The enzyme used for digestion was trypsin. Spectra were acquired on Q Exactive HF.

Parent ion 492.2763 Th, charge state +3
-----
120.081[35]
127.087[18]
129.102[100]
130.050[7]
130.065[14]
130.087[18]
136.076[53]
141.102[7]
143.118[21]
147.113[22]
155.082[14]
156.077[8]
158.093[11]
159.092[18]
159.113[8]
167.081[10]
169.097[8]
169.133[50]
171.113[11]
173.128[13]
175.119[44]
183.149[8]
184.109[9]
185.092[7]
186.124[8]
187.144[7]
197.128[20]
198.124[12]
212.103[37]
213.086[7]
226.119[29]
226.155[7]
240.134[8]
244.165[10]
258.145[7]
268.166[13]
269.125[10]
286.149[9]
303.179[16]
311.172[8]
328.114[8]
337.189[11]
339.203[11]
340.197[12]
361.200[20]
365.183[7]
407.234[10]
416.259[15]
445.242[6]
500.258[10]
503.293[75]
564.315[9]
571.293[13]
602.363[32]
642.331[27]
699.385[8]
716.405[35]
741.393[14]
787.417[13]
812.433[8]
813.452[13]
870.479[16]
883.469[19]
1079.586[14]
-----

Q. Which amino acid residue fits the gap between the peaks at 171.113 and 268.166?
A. The match is proline (P): gap 97.053, residue mass 97.053.

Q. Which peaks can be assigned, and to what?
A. y1+ +R (175.119); y4+ +SHT (500.258); y5+ +A (571.293); y5++ (286.149); y6+ +A (642.331); y7+ +V (741.393); y8+ +A (812.433); y9+ +A (883.469); y11+ +PV (1079.586); b2+ +AV (171.113); b3+ +P (268.166); y1-NH3+ (158.093); b8-H2O+ (716.405); a2+ (143.118); int(PVAA) (339.203); int(PQPVAA) (564.315)

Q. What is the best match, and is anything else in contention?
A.
1) AVPQPVAAVAASHTR (prob. 99%)

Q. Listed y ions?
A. y1, y4, y5, y6, y7, y8, y9 and y11.

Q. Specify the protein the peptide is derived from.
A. Myosin-1 (myoA, Q4WC55, Aspergillus fumigatus), residues 1041 to 1055; it is shared, with other genes numbering 4.